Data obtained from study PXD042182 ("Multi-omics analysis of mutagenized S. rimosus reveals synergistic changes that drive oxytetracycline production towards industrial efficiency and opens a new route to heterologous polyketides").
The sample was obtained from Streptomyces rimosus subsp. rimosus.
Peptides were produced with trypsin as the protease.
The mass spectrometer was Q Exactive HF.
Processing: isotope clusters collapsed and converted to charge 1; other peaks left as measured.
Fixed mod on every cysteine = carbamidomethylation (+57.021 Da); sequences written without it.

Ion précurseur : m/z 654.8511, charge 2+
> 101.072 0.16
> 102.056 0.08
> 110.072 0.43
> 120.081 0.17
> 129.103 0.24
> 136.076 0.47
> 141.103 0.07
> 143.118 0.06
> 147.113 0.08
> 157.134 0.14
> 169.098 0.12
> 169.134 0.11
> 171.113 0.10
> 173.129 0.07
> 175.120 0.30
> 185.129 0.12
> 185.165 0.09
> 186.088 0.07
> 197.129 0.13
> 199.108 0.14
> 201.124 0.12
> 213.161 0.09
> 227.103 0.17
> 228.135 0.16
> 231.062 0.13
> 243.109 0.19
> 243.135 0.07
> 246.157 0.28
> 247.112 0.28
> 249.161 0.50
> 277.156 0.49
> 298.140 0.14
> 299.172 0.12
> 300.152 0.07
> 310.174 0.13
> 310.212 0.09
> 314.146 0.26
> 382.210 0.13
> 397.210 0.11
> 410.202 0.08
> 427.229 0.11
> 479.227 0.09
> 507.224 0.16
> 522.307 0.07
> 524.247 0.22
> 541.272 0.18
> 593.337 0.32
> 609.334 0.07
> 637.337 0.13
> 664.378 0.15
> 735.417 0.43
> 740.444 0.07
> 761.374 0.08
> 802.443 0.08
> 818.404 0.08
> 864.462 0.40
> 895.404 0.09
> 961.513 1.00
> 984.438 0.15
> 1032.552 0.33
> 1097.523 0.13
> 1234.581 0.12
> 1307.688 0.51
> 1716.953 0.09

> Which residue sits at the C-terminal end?
The residue is arginine (R).

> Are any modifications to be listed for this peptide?
No reportable modification.

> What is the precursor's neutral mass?
1307.688 Da, i.e. (m/z − 1.00728) × 2.

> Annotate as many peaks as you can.
y1 +R at 175.120, y4 +AYL at 522.307, y5 +A at 593.337, y6 +A at 664.378, y7 +A at 735.417, y8 +E at 864.462, y9 +P at 961.513, y10 +A at 1032.552, b2 +YL at 277.156, a2 at 249.161, int. APE at 298.140, immonium E at 102.056, immonium Y at 136.076

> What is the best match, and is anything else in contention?
YLAPEAAAAYLR - 0.99

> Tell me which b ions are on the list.
b2.

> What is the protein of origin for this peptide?
Pyridoxamine 5'-phosphate oxidase (SRIMR7_22960, A0ABY3Z5K1), residues 104 to 115.

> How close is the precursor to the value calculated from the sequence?
The mass error is +0.2 ppm, as the calculated m/z is 654.8510.